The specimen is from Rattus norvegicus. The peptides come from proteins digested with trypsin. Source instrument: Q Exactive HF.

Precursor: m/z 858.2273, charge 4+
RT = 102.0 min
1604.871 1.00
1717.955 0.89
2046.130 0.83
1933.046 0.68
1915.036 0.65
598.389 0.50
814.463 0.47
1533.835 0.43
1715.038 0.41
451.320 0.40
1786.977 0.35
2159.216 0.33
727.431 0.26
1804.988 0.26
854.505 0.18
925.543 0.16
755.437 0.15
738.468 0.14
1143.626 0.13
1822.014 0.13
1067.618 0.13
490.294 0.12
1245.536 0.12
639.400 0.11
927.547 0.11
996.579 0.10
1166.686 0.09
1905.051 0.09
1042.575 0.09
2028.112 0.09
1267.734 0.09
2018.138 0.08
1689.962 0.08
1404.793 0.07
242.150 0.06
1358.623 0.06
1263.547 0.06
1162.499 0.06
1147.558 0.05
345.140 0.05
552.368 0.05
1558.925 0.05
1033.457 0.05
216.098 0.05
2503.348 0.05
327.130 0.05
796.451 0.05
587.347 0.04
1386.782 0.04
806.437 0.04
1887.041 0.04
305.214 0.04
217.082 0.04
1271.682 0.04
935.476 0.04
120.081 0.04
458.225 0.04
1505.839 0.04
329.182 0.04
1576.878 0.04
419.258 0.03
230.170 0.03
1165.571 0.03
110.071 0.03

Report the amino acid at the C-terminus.
K (lysine).

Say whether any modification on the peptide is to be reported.
Yes, the peptide bears a TMTpro tag on the N-terminus and a TMTpro tag on K27.

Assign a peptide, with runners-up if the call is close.
1) (tmtpro)-NAPPAVAAAVTHEAISQLLQTDLSEFK(tmtpro): confident

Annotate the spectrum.
- H immonium, 110.071
- F immonium, 120.081
- internal SQ, 216.098
- internal TD, 217.082
- internal QL, 242.150
- cleaved tag, 305.214
- internal QTD-H2O, 327.130
- internal ISQ, 329.182
- internal QTD, 345.140
- b1, 419.258
- y1, 451.320
- internal LQTD, 458.225
- b2, 490.294
- b3, 587.347
- y2, 598.389
- y3, 727.431
- b5, 755.437
- y4-H2O, 796.451
- y4, 814.463
- b6, 854.505
- b7, 925.543
- y5, 927.547
- b8, 996.579
- y6, 1042.575
- b9, 1067.618
- y7, 1143.626
- b10, 1166.686
- b11, 1267.734
- y8, 1271.682
- b12-H2O, 1386.782
- b12, 1404.793
- a13, 1505.839
- b13, 1533.835
- a14, 1576.878
- b14, 1604.871
- a15, 1689.962
- b15, 1717.955
- b16-H2O, 1786.977
- b16, 1804.988
- a17, 1905.051
- b17-H2O, 1915.036
- b17, 1933.046
- a18, 2018.138
- b18-H2O, 2028.112
- b18, 2046.130
- b19, 2159.216
- b22, 2503.348

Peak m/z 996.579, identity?
It is b8 at m/z 996.579: the first 8 residues (NAPPAVAA), charge 1+.